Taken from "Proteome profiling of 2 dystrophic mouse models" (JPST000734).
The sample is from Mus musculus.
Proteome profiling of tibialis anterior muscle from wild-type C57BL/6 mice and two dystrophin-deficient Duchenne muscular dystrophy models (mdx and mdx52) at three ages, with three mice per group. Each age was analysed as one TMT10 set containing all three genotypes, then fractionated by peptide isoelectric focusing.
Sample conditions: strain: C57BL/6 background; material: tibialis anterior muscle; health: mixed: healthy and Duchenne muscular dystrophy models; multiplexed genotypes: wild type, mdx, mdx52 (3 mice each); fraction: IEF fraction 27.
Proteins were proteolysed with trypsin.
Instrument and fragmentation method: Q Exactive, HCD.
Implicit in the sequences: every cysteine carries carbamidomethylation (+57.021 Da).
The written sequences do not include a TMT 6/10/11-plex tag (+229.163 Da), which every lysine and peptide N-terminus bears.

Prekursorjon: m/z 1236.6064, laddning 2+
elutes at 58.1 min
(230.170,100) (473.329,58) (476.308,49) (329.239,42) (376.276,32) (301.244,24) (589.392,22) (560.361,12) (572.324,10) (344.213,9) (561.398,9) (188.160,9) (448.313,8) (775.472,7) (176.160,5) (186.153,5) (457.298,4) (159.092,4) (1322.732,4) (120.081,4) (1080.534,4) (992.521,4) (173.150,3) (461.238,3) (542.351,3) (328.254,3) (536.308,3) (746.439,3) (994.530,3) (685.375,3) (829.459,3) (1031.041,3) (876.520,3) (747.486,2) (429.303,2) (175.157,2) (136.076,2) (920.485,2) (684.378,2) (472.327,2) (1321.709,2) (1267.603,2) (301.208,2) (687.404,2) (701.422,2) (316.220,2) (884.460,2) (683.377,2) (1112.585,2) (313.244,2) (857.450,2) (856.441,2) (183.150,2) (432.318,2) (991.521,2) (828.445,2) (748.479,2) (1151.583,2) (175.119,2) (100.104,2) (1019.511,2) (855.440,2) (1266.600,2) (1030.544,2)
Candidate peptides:
1) VFIWTCDDASGNMWSPK [0.99]
Mods: only the fixed ones; Molecular formula: C106[13C]8H168N24[15N]2O31S2; Monoisotopic mass: 2471.2019 Da; Precursor mass error: -1.5 ppm; Share of listed intensity explained: 75%; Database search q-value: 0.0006; Protein: Protein SEC13 homolog (Sec13, Q9D1M0); Position in protein: 240-256; Taxon: Mus musculus; Precursor neutral mass: 2471.198 Da; Order taken from the database: C6-D7, A9-G11, N12-M13
Fragment matches: 120.081 (F immonium); 159.092 (W immonium); 230.170 (whole tag); 301.244 (a1); 329.239 (b1); 376.276 (y1); 448.313 (a2); 473.329 (y2); 476.308 (b2); 542.351 (y3-18); 560.361 (y3); 561.398 (a3); 589.392 (b3); 746.439 (y4); 775.472 (b4); 876.520 (b5); 991.521 (y6); 1030.544 (y7-18); 1151.583 (b7); 1266.600 (b8); 1267.603 (b8 isotope)